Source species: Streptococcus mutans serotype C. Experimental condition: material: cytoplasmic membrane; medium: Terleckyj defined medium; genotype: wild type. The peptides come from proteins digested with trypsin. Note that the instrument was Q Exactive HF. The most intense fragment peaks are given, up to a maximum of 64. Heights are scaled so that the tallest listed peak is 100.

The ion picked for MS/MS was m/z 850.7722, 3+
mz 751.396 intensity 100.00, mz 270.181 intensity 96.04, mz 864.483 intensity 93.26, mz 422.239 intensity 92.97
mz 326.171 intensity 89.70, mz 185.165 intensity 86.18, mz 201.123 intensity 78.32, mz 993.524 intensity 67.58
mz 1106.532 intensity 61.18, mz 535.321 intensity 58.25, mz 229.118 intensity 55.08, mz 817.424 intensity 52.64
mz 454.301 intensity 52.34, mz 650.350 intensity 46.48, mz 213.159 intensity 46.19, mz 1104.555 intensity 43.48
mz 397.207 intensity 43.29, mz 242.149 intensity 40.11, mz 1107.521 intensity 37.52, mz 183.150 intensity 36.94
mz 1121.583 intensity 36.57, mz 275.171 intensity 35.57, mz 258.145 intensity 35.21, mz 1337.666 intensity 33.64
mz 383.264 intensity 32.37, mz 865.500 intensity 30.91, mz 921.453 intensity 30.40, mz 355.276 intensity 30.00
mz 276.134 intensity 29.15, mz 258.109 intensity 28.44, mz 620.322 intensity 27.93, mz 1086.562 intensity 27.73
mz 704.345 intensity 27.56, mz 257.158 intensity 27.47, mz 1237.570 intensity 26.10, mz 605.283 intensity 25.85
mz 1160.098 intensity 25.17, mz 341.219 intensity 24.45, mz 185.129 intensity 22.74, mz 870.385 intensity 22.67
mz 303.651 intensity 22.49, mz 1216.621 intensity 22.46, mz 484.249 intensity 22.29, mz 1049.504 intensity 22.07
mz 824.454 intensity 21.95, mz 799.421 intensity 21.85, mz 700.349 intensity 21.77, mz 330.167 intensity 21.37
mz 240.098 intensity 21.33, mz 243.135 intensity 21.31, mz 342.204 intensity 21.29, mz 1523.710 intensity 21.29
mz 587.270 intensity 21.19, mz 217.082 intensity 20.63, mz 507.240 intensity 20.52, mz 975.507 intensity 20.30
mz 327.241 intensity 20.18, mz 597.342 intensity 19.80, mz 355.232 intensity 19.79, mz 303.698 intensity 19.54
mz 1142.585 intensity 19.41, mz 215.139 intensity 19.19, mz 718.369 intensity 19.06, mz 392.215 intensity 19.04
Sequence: VIGLMTMAPIDASEQELTDIFQK [0.90]
Modifications: none | Molecular formula: C112H184N26O37S2 | Precursor error: +7.5 ppm | Bond coverage: 15 of 22 | Source protein: Pyridoxal phosphate homeostasis protein (ylmE, Q8DVD8) | Protein positions: 153-175
Assignments: 275.171 y2 +QK, 422.239 y3 +F, 535.321 y4 +I, 650.350 y5 +D, 751.396 y6 +T, 864.483 y7 +L, 993.524 y8 +E, 1121.583 y9 +Q, 1337.666 y11 +SE, 1523.710 y13 +DA, 213.159 b2 +VI, 270.181 b3 +G, 383.264 b4 +L, 817.424 b8, 1142.585 b11 +PID, 257.158 y2-H2O, 258.145 y2-NH3, 975.507 y8-H2O, 1104.555 y9-NH3, 597.342 b6-H2O, 799.421 b8-H2O, 185.165 a2, 201.123 internal ID-CO, 215.139 internal LT, 217.082 internal SE, 229.118 internal ID, 240.098 internal EQ-H2O, 243.135 internal EL, 258.109 internal EQ, 276.134 internal FQ, 326.171 internal PID, 330.167 internal LTD, 397.207 internal APID